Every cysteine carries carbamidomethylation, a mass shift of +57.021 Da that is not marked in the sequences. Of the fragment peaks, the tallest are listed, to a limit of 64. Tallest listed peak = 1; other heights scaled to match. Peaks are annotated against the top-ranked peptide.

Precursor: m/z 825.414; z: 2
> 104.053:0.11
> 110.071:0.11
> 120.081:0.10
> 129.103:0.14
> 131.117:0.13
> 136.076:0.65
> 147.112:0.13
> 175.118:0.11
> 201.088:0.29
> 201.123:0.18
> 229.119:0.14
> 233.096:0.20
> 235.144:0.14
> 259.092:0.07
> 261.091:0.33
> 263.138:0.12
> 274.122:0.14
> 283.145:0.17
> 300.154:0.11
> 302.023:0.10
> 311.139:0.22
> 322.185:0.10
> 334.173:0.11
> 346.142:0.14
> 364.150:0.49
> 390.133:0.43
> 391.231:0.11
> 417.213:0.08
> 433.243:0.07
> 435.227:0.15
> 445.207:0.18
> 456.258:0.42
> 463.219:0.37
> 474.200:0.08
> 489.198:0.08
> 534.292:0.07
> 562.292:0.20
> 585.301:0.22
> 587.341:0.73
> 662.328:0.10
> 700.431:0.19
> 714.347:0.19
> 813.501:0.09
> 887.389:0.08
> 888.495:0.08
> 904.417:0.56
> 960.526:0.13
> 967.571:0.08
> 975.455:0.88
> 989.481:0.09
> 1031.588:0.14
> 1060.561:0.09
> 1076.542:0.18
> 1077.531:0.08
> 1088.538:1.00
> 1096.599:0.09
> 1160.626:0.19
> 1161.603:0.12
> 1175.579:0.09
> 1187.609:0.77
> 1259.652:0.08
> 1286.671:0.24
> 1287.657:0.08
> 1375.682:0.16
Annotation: 175.118 -> y1 +R, 456.258 -> y4 +PSP, 585.301 -> y5 +E, 714.347 -> y6 +E, 904.417 -> y7 +W[Trp->Kynurenin], 975.455 -> y8 +A, 1088.538 -> y9 +L, 1187.609 -> y10 +V, 1286.671 -> y11 +V, 201.088 -> b2 +EA, 364.150 -> b3 +Y, 463.219 -> b4 +V, 562.292 -> b5 +V, 887.389 -> y7-NH3, 346.142 -> b3-H2O, 445.207 -> b4-H2O, 435.227 -> a4, 534.292 -> a5, 235.144 -> int. YV-CO, 259.092 -> int. EE, 263.138 -> int. YV, 433.243 -> int. AYVV, 136.076 -> imm Y
Peptide candidates: {"EAYVVLAW[Trp->Kynurenin]EEPSPR": "90%"}
PTMs: oxidation to kynurenine on W8 | Theoretical neutral mass: 1648.8097 Da | Explained intensity: 55% | Cleavages seen: 10 of 13 | From protein: Myomesin-3 (MYOM3, Q5VTT5) | Location: 514-527

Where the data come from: Sample: Homo sapiens. Conditions of this sample: run type: pooled QC; method: Q Exactive HF-X, label-free data-dependent acquisition, unfractionated. Protein cleavage by trypsin. The data were collected using HCD fragmentation.